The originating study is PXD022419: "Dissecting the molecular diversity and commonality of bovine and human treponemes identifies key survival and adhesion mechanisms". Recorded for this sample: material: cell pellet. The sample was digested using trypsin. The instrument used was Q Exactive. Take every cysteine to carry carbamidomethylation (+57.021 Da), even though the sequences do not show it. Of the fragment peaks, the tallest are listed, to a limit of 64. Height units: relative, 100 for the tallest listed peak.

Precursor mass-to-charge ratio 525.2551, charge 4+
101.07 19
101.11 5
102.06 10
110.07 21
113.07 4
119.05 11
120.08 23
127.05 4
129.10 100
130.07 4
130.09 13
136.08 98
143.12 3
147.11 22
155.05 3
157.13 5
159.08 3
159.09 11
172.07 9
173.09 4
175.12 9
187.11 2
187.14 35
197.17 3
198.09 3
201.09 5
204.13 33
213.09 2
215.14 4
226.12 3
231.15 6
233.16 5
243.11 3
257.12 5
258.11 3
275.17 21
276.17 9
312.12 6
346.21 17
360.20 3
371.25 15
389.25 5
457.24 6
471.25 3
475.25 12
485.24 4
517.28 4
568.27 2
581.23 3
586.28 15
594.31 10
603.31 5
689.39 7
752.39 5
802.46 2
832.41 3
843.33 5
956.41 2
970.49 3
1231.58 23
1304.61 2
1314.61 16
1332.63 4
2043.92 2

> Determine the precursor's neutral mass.
A neutral mass of 2096.991 Da follows from (m/z − 1.00728) × 4.

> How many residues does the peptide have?
18 residues in total.

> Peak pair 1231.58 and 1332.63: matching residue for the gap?
Delta = 101.05; match: threonine (T) (residue mass 101.05).

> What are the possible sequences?
KFIADQEHFDTYQEAAGK (0.99)

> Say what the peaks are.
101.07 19 imm. Q
101.11 5 a1
102.06 10 imm. E
110.07 21 imm. H
113.07 4 unassigned
119.05 11 unassigned
120.08 23 imm. F
127.05 4 unassigned
129.10 100 y1-H2O
130.07 4 unassigned
130.09 13 y1-NH3
136.08 98 imm. Y
143.12 3 unassigned
147.11 22 y1
155.05 3 unassigned
157.13 5 unassigned
159.08 3 unassigned
159.09 11 unassigned
172.07 9 unassigned
173.09 4 internal EA-CO
175.12 9 unassigned
187.11 2 y2-NH3
187.14 35 unassigned
197.17 3 unassigned
198.09 3 unassigned
201.09 5 internal EA
204.13 33 y2
213.09 2 unassigned
215.14 4 unassigned
226.12 3 unassigned
231.15 6 unassigned
233.16 5 unassigned
243.11 3 unassigned
257.12 5 unassigned
258.11 3 internal QE
275.17 21 y3
276.17 9 b2
312.12 6 unassigned
346.21 17 y4
360.20 3 unassigned
371.25 15 b3-H2O
389.25 5 b3
457.24 6 y5-H2O
471.25 3 unassigned
475.25 12 y5
485.24 4 b8²⁺
517.28 4 unassigned
568.27 2 unassigned
581.23 3 unassigned
586.28 15 y6-NH3
594.31 10 unassigned
603.31 5 y6
689.39 7 unassigned
752.39 5 unassigned
802.46 2 unassigned
832.41 3 b7
843.33 5 unassigned
956.41 2 unassigned
970.49 3 unassigned
1231.58 23 b10
1304.61 2 unassigned
1314.61 16 b11-H2O
1332.63 4 b11
2043.92 2 unassigned
Probable co-eluting peptide: GNAEWNFSAPHGAGR [z=3] - b2 172.07, y1 175.12, b3 243.11, y4 360.20, y6 594.31, y8 752.39